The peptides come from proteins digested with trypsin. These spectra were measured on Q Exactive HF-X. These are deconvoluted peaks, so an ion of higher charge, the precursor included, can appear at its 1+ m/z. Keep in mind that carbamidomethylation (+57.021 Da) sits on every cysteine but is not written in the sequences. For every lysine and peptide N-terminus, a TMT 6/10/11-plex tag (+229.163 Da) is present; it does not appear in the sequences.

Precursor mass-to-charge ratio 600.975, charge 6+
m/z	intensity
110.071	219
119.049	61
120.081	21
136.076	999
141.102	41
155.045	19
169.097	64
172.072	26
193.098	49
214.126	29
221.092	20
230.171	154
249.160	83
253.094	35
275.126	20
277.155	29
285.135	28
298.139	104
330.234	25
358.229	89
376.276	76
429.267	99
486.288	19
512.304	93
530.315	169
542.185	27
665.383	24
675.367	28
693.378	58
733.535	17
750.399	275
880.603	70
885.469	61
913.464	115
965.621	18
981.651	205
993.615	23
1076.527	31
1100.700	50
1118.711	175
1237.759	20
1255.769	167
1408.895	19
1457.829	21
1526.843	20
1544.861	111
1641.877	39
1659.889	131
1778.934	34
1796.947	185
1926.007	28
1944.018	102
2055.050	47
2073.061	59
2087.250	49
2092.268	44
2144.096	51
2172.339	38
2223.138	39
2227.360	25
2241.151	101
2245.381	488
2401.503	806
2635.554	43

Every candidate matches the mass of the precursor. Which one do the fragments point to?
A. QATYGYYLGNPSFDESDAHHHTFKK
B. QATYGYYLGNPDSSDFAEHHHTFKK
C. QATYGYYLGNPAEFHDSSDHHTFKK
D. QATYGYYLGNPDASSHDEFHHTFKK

C.

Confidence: 99%
Ion assignments: 376.276 y(1); 733.535 y(2); 880.603 y(3); 981.651 y(4); 1118.711 y(5); 1255.769 y(6); 1457.829 y(8); 1544.861 y(9); 1659.889 y(10); 1796.947 y(11); 1944.018 y(12); 2073.061 y(13); 2144.096 y(14); 2241.151 y(15); 358.229 b(1); 429.267 b(2); 530.315 b(3); 693.378 b(4); 750.399 b(5); 913.464 b(6); 1076.527 b(7); 1100.700 y(5)-H2O; 1237.759 y(6)-H2O; 1526.843 y(9)-H2O; 1641.877 y(10)-H2O; 1778.934 y(11)-H2O; 1926.007 y(12)-H2O; 2055.050 y(13)-H2O; 2223.138 y(15)-H2O; 512.304 b(3)-H2O; 675.367 b(4)-H2O; 330.234 a(1); 665.383 a(4); 885.469 a(6); 141.102 int. PA-CO; 169.097 int. PA; 172.072 int. GN; 193.098 int. YG-CO; 221.092 int. YG; 249.160 int. YL-CO; 253.094 int. HD; 275.126 int. HH; 277.155 int. YL; 285.135 int. FH; 298.139 int. PAE; 110.071 immonium H; 120.081 immonium F; 136.076 immonium Y; 230.171 whole tag